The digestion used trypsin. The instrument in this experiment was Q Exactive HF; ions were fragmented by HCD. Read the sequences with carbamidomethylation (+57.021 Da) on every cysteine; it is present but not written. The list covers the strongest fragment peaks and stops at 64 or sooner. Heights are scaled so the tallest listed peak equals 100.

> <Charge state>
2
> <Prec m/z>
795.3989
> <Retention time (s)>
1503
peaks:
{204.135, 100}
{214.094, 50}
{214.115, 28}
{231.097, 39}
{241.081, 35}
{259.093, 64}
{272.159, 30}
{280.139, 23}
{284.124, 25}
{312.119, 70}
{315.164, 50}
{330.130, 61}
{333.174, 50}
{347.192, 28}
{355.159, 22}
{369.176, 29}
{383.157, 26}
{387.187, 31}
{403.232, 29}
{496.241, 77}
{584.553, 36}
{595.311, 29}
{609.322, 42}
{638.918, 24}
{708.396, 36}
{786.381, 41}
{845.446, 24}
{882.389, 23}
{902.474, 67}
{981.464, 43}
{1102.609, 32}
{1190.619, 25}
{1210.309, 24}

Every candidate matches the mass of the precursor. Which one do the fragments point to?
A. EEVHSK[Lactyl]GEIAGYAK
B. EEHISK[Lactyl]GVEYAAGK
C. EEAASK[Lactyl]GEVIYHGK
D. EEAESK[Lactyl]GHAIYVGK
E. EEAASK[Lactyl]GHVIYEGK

E, peptide EEAASK[Lactyl]GHVIYEGK. Matches among the b and y ions: 1 for A, 2 for B, 7 for C, 3 for D and 13 for E.

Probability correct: 90%
Fragment matches:
  204.135 y2
  231.097 a2
  241.081 b2-H2O
  259.093 b2
  312.119 b3-H2O
  315.164 y3-H2O
  330.130 b3
  333.174 y3
  383.157 b4-H2O
  496.241 y4
  595.311 y10^2+
  609.322 y5
  708.396 y6
  786.381 prec-H2O^2+
  845.446 y7
  882.389 b8
  902.474 y8
  981.464 b9
  1102.609 y9